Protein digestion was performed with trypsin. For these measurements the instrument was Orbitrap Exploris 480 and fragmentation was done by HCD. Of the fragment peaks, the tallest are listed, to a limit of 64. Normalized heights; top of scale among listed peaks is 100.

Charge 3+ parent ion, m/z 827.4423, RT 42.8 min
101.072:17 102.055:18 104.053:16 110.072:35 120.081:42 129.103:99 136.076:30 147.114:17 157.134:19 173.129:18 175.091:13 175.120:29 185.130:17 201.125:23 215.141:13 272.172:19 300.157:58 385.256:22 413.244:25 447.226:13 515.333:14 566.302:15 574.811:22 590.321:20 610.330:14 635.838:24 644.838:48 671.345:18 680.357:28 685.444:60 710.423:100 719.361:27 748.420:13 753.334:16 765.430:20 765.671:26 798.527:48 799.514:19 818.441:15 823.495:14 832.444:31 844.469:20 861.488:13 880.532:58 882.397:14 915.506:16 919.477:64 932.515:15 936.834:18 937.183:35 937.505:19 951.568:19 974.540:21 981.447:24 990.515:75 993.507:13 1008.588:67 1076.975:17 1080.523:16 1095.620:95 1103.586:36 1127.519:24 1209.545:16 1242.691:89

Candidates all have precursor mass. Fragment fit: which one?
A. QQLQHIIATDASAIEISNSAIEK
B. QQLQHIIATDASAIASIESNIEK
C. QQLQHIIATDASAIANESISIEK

Option B: QQLQHIIATDASAIASIESNIEK. Matched b and y ions stand at 8 for A, 11 for B and 9 for C.

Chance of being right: 99%
Labelled peaks:
| m/z | ion |
|---|---|
| 147.114 | y(1) |
| 590.321 | y(5) |
| 719.361 | y(6) |
| 832.444 | y(7) |
| 919.477 | y(8) |
| 990.515 | y(9) |
| 1103.586 | y(10) |
| 748.420 | b(6) |
| 861.488 | b(7) |
| 574.811 | b(10)^2+ |
| 610.330 | b(11)^2+ |
| 129.103 | y(1)-H2O |
| 844.469 | b(7)-NH3 |
| 915.506 | b(8)-NH3 |
| 566.302 | b(10)-NH3^2+ |
| 644.838 | b(12)-H2O^2+ |
| 680.357 | b(13)-H2O^2+ |
| 937.505 | b(18)-NH3^2+ |
| 101.072 | a(1) |
| 102.055 | E immonium |
| 110.072 | H immonium |